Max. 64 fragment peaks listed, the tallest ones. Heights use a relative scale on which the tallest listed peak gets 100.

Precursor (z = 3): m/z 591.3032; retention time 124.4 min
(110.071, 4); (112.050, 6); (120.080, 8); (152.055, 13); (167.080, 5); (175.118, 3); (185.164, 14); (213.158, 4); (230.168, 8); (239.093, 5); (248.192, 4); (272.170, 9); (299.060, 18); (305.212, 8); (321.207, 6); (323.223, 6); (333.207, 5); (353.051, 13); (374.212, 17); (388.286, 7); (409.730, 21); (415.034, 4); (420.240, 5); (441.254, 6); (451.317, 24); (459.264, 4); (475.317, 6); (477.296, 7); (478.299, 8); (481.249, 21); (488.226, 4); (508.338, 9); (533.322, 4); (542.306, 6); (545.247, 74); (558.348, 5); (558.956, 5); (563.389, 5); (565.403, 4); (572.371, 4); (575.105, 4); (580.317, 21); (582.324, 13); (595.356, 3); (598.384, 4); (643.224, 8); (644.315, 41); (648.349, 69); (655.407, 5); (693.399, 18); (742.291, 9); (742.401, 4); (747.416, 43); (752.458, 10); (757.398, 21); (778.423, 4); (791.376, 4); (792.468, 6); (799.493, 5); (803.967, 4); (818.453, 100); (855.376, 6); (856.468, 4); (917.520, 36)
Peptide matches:
#1 [+304.2071]-DLDVAVLVGS[+79.9663]M[+15.9949]PR: 98%
Monoisotopic mass: 1770.8912 Da | Precursor mass error: -1.9 ppm | Intensity explained: 56% | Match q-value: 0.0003 | Observed mass: 1770.888 Da | Order not fixed by the main ion series: G9-M11
Peaks accounted for: y1 at 175.118, int(VL-28) at 185.164, int(VL) at 213.158, y2 at 272.170, whole tag at 305.212, b1 at 420.240, y4-98 at 488.226, b2 at 533.322, y5-98 at 545.247, y5 at 643.224, y6-98 at 644.315, b3 at 648.349, y6 at 742.291, b4 at 747.416, y7-98 at 757.398, y7-64 at 791.376, b5 at 818.453, y7 at 855.376, y8-98 at 856.468, b6 at 917.520

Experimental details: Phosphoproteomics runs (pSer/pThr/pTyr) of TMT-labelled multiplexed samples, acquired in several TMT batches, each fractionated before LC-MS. Sample details: fraction: 1. Protease used: trypsin. The data were collected using HCD fragmentation.